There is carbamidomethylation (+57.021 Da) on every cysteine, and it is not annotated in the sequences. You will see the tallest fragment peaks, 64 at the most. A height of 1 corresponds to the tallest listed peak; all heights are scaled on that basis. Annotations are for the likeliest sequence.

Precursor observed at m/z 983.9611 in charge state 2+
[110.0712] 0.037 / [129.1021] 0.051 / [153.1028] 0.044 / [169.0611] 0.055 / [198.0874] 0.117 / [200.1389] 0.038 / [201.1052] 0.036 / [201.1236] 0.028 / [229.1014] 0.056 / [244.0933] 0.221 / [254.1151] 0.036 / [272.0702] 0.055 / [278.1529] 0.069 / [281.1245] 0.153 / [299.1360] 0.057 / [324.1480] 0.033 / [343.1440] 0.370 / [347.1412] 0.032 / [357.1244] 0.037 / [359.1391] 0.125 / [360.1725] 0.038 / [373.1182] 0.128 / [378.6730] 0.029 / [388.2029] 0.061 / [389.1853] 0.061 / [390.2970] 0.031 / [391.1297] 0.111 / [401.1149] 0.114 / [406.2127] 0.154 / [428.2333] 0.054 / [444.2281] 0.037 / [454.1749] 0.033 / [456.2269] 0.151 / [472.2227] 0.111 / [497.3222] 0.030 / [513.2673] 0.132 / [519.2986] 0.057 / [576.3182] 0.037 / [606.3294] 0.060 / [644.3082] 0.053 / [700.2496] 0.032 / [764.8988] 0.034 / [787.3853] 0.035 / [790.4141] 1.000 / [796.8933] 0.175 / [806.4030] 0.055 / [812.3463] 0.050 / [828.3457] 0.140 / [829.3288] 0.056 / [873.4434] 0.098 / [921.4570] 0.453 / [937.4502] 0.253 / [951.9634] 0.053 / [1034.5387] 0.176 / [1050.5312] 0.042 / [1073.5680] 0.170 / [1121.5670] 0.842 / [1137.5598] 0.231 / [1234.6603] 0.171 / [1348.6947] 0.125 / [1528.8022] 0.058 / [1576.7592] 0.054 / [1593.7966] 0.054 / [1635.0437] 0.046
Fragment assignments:
  278.1529 y2 +MK
  406.2127 y3 +Q
  519.2986 y4 +L
  606.3294 y5 +S
  790.4141 y7 +PS
  921.4570 y8 +M
  1034.5387 y9 +I
  1121.5670 y10 +S
  1234.6603 y11 +I
  1348.6947 y12 +N
  796.8933 y14²⁺ +PM[Oxidation]
  244.0933 b3 +EGG
  129.1021 y1-H2O
  388.2029 y3-H2O
  389.1853 y3-NH3
  764.8988 y14-CH4SO²⁺
  169.0611 b2-H2O
  357.1244 b4-H2O
  454.1749 b5-H2O
  828.3457 b8-H2O
  829.3288 b8-NH3
  951.9634 prec-CH4SO²⁺
  201.1052 int MP-CO
  201.1236 int IS
  229.1014 int MP
  343.1440 int GGMP
  359.1391 int PM[Oxidation]N
  472.2227 int PM[Oxidation]NI
  513.2673 int PSSLQ
  644.3082 int PSSLQM
Sequences that fit:
#1 EGGMPM[Oxidation]NISIMPSSLQMK	probable
#2 EGGM[Oxidation]PMNISIMPSSLQMK	outside chance
The site of the modification is ambiguous.
Calculated mass: 1965.9032 Da | Mass error: +2.3 ppm | Taxon: Homo sapiens | Order not fixed by the main ion series: E1-G3, P5-M6, P12-S13, M17-K18

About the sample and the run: Material from Homo sapiens was analysed. Proteolytic enzyme: trypsin. MS2 fragmentation method: HCD.